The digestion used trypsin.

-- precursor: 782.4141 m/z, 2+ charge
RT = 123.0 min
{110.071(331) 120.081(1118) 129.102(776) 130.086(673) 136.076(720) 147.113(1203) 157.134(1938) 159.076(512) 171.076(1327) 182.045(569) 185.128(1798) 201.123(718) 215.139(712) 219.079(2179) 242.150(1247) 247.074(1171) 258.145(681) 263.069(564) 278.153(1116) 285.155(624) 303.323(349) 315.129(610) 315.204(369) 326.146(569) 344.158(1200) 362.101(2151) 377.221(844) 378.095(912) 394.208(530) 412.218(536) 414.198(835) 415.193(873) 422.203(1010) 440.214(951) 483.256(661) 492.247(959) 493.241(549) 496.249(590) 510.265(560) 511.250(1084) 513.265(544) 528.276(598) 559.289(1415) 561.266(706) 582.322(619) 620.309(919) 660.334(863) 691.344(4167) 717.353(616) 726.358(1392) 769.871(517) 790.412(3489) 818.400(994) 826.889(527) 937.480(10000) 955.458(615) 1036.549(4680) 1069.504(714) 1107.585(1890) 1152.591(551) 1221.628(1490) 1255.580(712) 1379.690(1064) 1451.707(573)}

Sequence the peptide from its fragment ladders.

The precursor ion at m/z 782.4141 carries charge 2+, so its neutral mass is 1562.814 Da.

y ladder from the C-terminus, baseline water + proton = 19.018:
y1 147.113: +128.095 = K
y2 278.153: +131.040 = M
y3 377.221: +99.068 = V
y4 492.247: +115.026 = D
y5 620.309: +128.062 = Q
y6 691.344: +71.035 = A
y7 790.412: +99.068 = V
y8 937.480: +147.068 = F
y9 1036.549: +99.069 = V
y10 1107.585: +71.036 = A
y11 1221.628: +114.043 = N
y13 1379.690: +158.062 = a gap consistent with A + S, or G + T
The gap from the last y ion to the whole peptide (MH+) is 184.13, which corresponds to a gap consistent with A + L/I

b series, reading in from the N-terminus, initial value a proton (1.007):
b2 185.128: +184.121 = a gap consistent with A + L/I
b3 242.150: +57.022 = G
b? 528.276: +286.126 = a gap that this step does not resolve

Given the precursor mass, the b ion at 242.150 and the y ion at 1221.628 break bonds that are 101.05 apart: T

So far the sequence reads [184.121 Da]GTNAVFVAQDVMK, with masses in place of the unread parts.

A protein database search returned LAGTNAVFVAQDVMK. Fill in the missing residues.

184.121 = LA (calculated 184.121)
The whole peptide comes to 1562.813 Da, against 1562.814 measured.

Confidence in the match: 99%
Fragment annotation: 120.081: imm. F; 129.102: y1-H2O; 130.086: y1-NH3; 147.113: y1; 157.134: a2; 159.076: int(GT); 185.128: b2; 242.150: b3; 278.153: y2; 285.155: int(NAV); 315.129: int(AQD); 344.158: int(AGTN); 377.221: y3; 414.198: int(VAQD); 440.214: b5-NH3; 492.247: y4; 510.265: b6-H2O; 511.250: b6-NH3; 528.276: b6; 620.309: y5; 691.344: y6; 717.353: y14-NH3²⁺; 790.412: y7; 937.480: y8; 1036.549: y9; 1107.585: y10; 1221.628: y11; 1379.690: y13